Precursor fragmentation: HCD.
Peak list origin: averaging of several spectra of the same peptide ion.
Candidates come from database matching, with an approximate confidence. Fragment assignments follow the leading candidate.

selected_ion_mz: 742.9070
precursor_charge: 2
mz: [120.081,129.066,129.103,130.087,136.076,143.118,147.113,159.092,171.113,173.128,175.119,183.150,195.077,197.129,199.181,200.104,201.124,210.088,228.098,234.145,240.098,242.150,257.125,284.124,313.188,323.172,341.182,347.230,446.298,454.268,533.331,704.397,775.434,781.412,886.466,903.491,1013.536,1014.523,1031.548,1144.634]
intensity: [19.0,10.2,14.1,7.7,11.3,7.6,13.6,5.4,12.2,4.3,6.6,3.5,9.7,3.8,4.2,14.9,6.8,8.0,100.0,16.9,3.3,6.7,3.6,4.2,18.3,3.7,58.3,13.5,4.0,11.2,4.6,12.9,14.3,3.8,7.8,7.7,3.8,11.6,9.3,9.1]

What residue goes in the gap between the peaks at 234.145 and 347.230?
Here the gap is 113.085, a match for leucine or isoleucine (L/I) with its residue mass of 113.084.

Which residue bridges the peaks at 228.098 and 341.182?
Gap of 113.084 observed, consistent with residue mass 113.084 for leucine or isoleucine (L/I).

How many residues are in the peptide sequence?
14 residues in total.

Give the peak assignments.
228.10  b2
341.18  b3
313.19  a3
234.15  y2
200.10  a2
775.43  y8
129.10  y1-H2O
147.11  y1
347.23  y3
704.40  y7
1014.52  y10-NH3
454.27  b4
129.07  internal AG
1031.55  y10
1144.63  y11
210.09  b2-H2O
886.47  y9-NH3
130.09  y1-NH3
903.49  y9
201.12  internal LS
242.15  internal QI
533.33  y5
173.13  internal LS-CO
446.30  y4
1013.54  y10-H2O
323.17  b3-H2O
257.13  internal QQ

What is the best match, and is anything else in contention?
[+27.9949]-AQIIQQAGNSVLSK (99%)

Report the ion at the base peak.
What appears at m/z 228.098 is b2, namely the first 2 residues (AQ), charge 1+.

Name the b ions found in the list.
b2, b3 and b4.

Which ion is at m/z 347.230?
The signal at m/z 347.230 corresponds to y3, namely the last 3 residues (LSK), charge 1+.

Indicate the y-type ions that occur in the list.
y1, y2, y3, y4, y5, y7, y8, y9, y10 and y11.